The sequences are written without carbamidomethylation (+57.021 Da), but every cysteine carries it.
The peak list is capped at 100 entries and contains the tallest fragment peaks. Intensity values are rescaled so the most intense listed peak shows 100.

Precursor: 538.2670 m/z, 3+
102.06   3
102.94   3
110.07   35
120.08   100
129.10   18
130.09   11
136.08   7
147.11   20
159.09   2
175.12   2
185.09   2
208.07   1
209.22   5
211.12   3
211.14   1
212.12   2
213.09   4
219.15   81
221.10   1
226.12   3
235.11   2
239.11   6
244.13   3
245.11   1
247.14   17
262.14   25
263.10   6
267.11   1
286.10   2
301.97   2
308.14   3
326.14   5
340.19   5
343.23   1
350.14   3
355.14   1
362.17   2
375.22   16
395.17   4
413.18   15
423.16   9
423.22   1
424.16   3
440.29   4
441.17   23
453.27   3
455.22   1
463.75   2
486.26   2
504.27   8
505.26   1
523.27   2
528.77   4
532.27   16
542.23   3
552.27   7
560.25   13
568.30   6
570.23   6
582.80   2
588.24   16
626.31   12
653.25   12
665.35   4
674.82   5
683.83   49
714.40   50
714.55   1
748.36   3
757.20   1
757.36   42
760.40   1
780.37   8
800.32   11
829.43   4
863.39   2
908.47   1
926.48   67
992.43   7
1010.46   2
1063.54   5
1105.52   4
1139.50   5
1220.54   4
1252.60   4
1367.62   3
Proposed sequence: VFDSTHPDPLELDK - 99%
Explained intensity: 79% | Bonds covered: 12 of 13 | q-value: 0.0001 | Residues whose order the peaks leave open: P9-L10
Annotation:
mz,ion
147.11,y1
262.14,y2
375.22,y3
504.27,y4
714.40,y6
829.43,y7
926.48,y8
463.75,y8++
1063.54,y9
532.27,y9++
582.80,y10++
626.31,y11++
683.83,y12++
757.36,y13++
247.14,b2
362.17,b3
129.10,y1-H2O
130.09,y1-NH3
244.13,y2-H2O
245.11,y2-NH3
486.26,y4-H2O
908.47,y8-H2O
523.27,y9-H2O++
674.82,y12-H2O++
748.36,y13-H2O++
219.15,a2
185.09,internal-PD-CO
211.12,internal-TH-CO
211.14,internal-PL
213.09,internal-PD
221.10,internal-TH-H2O
239.11,internal-TH
263.10,internal-FD
308.14,internal-STH-H2O
326.14,internal-STH
340.19,internal-PLE
423.22,internal-PDPL
441.17,internal-DSTH
453.27,internal-PLEL
455.22,internal-DPLE
552.27,internal-PDPLE
568.30,internal-PLELD
665.35,internal-PDPLEL
102.06,Imm-E
110.07,Imm-H
120.08,Imm-F

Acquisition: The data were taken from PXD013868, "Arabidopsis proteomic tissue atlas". Sample: Arabidopsis thaliana. The sample: strain: Columbia-0; genotype: wild type. Peptides were generated by digestion with trypsin. The instrument was Q Exactive HF, and the fragmentation method was HCD.